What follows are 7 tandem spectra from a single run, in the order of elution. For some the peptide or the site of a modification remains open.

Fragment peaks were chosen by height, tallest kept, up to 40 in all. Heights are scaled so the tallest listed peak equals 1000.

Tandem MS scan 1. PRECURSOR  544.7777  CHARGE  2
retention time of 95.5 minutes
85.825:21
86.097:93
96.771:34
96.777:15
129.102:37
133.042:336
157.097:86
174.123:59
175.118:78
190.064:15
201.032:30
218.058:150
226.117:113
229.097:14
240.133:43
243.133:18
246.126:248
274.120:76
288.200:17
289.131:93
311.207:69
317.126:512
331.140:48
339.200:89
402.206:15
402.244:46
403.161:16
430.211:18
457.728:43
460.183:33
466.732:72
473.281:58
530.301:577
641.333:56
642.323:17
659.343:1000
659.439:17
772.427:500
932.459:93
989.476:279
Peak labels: 175.118 (y1); 288.200 (y2); 402.244 (y3); 473.281 (y4); 530.301 (y5); 659.343 (y6); 772.427 (y7); 932.459 (y8); 466.732 (y8++); 989.476 (y9); 157.097 (b2); 317.126 (b3); 430.211 (b4); 641.333 (y6-H2O); 642.323 (y6-NH3); 457.728 (y8-H2O++); 129.102 (a2); 289.131 (a3); 190.064 (internal-GC[Carbamidomethyl]-CO); 218.058 (internal-GC[Carbamidomethyl]); 243.133 (internal-IE); 246.126 (internal-C[Carbamidomethyl]I-CO); 274.120 (internal-C[Carbamidomethyl]I); 331.140 (internal-GC[Carbamidomethyl]I); 403.161 (internal-C[Carbamidomethyl]IE); 460.183 (internal-GC[Carbamidomethyl]IE); 86.097 (Imm-L/I); 133.042 (Imm-C(cam))
Match: VGC[Carbamidomethyl]IEGANLR - secure, 99%
Bonds covered: 9 of 9

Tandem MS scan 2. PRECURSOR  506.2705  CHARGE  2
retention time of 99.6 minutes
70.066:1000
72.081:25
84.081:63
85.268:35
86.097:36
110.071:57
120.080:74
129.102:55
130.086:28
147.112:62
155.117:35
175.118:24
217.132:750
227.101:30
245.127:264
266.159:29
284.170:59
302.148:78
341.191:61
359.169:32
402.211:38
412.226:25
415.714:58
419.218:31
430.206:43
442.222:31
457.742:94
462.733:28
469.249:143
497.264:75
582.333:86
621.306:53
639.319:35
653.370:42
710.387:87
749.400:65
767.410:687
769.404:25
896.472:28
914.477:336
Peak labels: 147.112 (y1); 284.170 (y2); 341.191 (y3); 412.226 (y4); 469.249 (y5); 582.333 (y6); 653.370 (y7); 710.387 (y8); 767.410 (y9); 914.477 (y10); 457.742 (y10++); 245.127 (b2); 302.148 (b3); 359.169 (b4); 430.206 (b5); 129.102 (y1-H2O); 130.086 (y1-NH3); 266.159 (y2-H2O); 217.132 (a2); 402.211 (a5); 497.264 (prec-H2O++); 70.066 (Imm-P); 84.081 (Imm-K-NH3); 86.097 (Imm-L/I); 110.071 (Imm-H); 120.080 (Imm-F)
Match: PFGGALGAGHK - secure, 99%
Bonds covered: 10 of 10

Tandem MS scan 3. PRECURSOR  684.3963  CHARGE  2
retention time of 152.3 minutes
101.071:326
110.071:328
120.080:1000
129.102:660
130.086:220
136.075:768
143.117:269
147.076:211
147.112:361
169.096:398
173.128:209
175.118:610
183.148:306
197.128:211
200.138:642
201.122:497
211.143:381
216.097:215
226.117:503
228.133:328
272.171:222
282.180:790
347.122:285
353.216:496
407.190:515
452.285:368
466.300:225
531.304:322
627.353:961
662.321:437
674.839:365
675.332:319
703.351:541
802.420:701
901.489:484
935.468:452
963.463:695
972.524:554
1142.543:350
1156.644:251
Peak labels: 175.118 (y1); 272.171 (y2); 531.304 (y4); 703.351 (y6); 802.420 (y7); 901.489 (y8); 972.524 (y9); 1156.644 (y11); 627.353 (y12++); 211.143 (b2); 282.180 (b3); 466.300 (b5); 183.148 (a2); 353.216 (internal-PALA); 452.285 (internal-PALAV)
Match: IPALAVVGDMKPR selected as M+1 - secure, 99%
Bonds covered: 10 of 12

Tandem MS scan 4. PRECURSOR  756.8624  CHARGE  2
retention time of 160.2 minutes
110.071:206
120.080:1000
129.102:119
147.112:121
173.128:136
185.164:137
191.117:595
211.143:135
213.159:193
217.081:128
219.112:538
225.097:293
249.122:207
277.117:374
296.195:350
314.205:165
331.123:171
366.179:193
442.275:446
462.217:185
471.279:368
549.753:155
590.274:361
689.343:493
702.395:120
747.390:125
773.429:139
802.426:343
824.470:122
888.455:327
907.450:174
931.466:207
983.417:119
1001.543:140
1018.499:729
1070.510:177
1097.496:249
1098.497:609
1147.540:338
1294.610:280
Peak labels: -
Match: no peptide assigned

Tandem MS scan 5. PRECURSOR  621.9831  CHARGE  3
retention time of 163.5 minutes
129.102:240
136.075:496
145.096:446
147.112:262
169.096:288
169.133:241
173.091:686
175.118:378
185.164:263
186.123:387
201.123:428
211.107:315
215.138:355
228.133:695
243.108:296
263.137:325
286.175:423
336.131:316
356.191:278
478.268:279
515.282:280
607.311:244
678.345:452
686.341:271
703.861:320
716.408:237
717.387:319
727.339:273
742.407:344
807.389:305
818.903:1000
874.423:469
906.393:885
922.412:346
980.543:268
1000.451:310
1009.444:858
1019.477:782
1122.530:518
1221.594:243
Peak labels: 147.112 (y1); 678.345 (y6); 807.389 (y7); 922.412 (y8); 1009.444 (y9); 1122.530 (y10); 1221.594 (y11); 703.861 (y12++); 818.903 (y14++); 228.133 (b2); 742.407 (b6); 129.102 (y1-H2O); 874.423 (y15-NH3++); 211.107 (b2-NH3); 515.282 (internal-TEK[Carbamidomethyl]V)
Match: VQTEK[Carbamidomethyl]VLSDESEAMLK - favoured, 75%; alternatively anything else - outside chance, 25%

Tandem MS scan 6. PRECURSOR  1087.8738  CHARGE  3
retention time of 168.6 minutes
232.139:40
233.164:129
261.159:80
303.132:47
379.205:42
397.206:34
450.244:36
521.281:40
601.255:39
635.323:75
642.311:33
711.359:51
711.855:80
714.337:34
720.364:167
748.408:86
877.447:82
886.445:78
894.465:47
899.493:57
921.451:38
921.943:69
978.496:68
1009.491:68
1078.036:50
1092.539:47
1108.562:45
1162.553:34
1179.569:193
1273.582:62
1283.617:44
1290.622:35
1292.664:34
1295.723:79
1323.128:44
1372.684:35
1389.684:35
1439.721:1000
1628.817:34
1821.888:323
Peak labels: 232.139 (y2); 379.205 (y3); 450.244 (y4); 521.281 (y5); 635.323 (y6); 748.408 (y7); 877.447 (y8); 978.496 (y9); 1092.539 (y10); 1179.569 (y11); 1292.664 (y12); 1162.553 (y11-NH3)
Match: MSKTSLTEAVAAADSQGRYLSNTELNAAFGR selected as M+2 - probable, 90%
Bonds covered: 11 of 30

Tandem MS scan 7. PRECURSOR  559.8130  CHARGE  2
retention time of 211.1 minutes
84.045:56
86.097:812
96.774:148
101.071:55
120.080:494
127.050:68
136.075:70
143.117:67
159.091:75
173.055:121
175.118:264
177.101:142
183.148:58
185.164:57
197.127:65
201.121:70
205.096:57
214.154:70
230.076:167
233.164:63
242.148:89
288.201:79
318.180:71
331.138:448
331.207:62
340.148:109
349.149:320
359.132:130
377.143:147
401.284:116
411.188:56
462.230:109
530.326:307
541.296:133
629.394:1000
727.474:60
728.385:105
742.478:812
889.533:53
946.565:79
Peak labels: -
Match: unknown

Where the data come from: Proteolysis: trypsin. Spectra from Q Exactive, fragmentation method HCD.